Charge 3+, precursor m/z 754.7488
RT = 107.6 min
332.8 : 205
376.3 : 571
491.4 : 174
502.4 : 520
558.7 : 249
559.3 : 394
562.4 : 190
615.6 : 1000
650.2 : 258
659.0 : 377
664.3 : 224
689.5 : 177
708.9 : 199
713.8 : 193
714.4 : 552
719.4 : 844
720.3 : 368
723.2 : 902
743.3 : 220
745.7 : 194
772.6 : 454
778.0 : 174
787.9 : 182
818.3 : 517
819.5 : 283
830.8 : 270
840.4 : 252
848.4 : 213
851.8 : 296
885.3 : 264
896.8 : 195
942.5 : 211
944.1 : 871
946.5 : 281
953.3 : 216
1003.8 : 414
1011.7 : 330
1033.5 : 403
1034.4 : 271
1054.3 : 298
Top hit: [TMT6plex]-YRDPLEIISQVC[Nethylmaleimide]DK[TMT6plex] [0.99]
Mods: a TMT 6/10/11-plex tag on the N-terminus, N-ethylmaleimide on C12 and a TMT 6/10/11-plex tag on K14
Formula: C95[13C]8H166N22[15N]2O30S
Error: +5.0 ppm
Backbone bonds with an ion: 9 of 13
Protein match: Immunity-related GTPase family M protein 3 (Igtp, Q9DCE9)
Residues the ladder does not order: Y1-D3, P4-E6
Assigned peaks:
- 332.8: b3^2
- 376.3: y1
- 491.4: y2
- 502.4: b6^2
- 558.7: b7^2
- 615.6: b8^2
- 659.0: b9^2
- 664.3: b3
- 719.4: y3
- 720.3: y3 M+1
- 723.2: b10^2
- 772.6: b11^2
- 818.3: y4
- 819.5: y4 M+1
- 848.4: y12-H2O^2
- 944.1: b13^2
- 946.5: y5
- 1033.5: y6
- 1034.4: y6 M+1

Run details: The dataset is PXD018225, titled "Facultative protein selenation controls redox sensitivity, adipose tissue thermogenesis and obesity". Sample: Mus musculus. Digestion enzyme: trypsin. Which instrument and fragmentation? LTQ Orbitrap Velos and CID. Expect fragment mass errors of up to 0.5 m/z.